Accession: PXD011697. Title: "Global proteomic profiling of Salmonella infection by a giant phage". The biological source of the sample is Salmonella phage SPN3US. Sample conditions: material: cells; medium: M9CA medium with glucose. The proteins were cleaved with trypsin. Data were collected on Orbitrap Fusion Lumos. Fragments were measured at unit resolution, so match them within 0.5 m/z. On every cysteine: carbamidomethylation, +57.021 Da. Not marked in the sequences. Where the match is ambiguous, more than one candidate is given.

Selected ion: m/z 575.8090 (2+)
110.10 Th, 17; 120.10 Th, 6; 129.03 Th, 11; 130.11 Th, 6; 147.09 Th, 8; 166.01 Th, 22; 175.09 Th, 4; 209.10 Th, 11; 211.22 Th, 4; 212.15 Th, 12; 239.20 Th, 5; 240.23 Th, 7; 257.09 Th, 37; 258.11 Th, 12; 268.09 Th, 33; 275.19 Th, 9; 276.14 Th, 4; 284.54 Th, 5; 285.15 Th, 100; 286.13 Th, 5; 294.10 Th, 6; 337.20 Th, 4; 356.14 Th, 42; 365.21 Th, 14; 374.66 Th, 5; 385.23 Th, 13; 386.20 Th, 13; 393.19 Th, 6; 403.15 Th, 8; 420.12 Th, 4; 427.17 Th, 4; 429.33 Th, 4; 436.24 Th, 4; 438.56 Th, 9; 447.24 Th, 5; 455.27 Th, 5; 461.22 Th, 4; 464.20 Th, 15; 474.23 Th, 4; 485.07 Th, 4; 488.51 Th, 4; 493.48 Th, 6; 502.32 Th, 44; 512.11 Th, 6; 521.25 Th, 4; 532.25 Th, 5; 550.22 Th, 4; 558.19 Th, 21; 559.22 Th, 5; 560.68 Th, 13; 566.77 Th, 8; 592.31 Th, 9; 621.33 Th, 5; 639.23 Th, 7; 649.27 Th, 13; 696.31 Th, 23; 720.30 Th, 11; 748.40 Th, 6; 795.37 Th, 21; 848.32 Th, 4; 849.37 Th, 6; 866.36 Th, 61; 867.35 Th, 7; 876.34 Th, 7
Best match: FHAVGHVQQK, 0.99
PTMs: none | Formula: C52H79N17O13 | Error: -0.8 ppm | Share of listed intensity explained: 59% | Cleavages seen: 8 of 9 | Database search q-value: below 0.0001 | From protein: Putative HD domain protein (SPN3US_0251, G5DEZ4) | Location: 163-172 | Organism: Salmonella phage
Peak identities:
110.10 Th, 17 "imm(H)"; 120.10 Th, 6 "unknown"; 129.03 Th, 11 "y1-18"; 130.11 Th, 6 "unknown"; 147.09 Th, 8 "y1"; 166.01 Th, 22 "unknown"; 175.09 Th, 4 "unknown"; 209.10 Th, 11 "unknown"; 211.22 Th, 4 "unknown"; 212.15 Th, 12 "unknown"; 239.20 Th, 5 "unknown"; 240.23 Th, 7 "unknown"; 257.09 Th, 37 "a2 or y2-18"; 258.11 Th, 12 "unknown"; 268.09 Th, 33 "unknown"; 275.19 Th, 9 "y2"; 276.14 Th, 4 "unknown"; 284.54 Th, 5 "unknown"; 285.15 Th, 100 "b2"; 286.13 Th, 5 "unknown"; 294.10 Th, 6 "unknown"; 337.20 Th, 4 "unknown"; 356.14 Th, 42 "b3"; 365.21 Th, 14 "unknown"; 374.66 Th, 5 "unknown"; 385.23 Th, 13 "y3-18"; 386.20 Th, 13 "unknown"; 393.19 Th, 6 "unknown"; 403.15 Th, 8 "y3"; 420.12 Th, 4 "unknown"; 427.17 Th, 4 "a4"; 429.33 Th, 4 "unknown"; 436.24 Th, 4 "unknown"; 438.56 Th, 9 "unknown"; 447.24 Th, 5 "unknown"; 455.27 Th, 5 "b4"; 461.22 Th, 4 "unknown"; 464.20 Th, 15 "unknown"; 474.23 Th, 4 "unknown"; 485.07 Th, 4 "unknown"; 488.51 Th, 4 "unknown"; 493.48 Th, 6 "unknown"; 502.32 Th, 44 "y4"; 512.11 Th, 6 "b5"; 521.25 Th, 4 "unknown"; 532.25 Th, 5 "unknown"; 550.22 Th, 4 "unknown"; 558.19 Th, 21 "unknown"; 559.22 Th, 5 "unknown"; 560.68 Th, 13 "unknown"; 566.77 Th, 8 "precursor-18(2+)"; 592.31 Th, 9 "unknown"; 621.33 Th, 5 "unknown"; 639.23 Th, 7 "y5"; 649.27 Th, 13 "b6"; 696.31 Th, 23 "y6"; 720.30 Th, 11 "unknown"; 748.40 Th, 6 "b7"; 795.37 Th, 21 "y7"; 848.32 Th, 4 "unknown"; 849.37 Th, 6 "y8-17"; 866.36 Th, 61 "y8"; 867.35 Th, 7 "y8+i"; 876.34 Th, 7 "b8"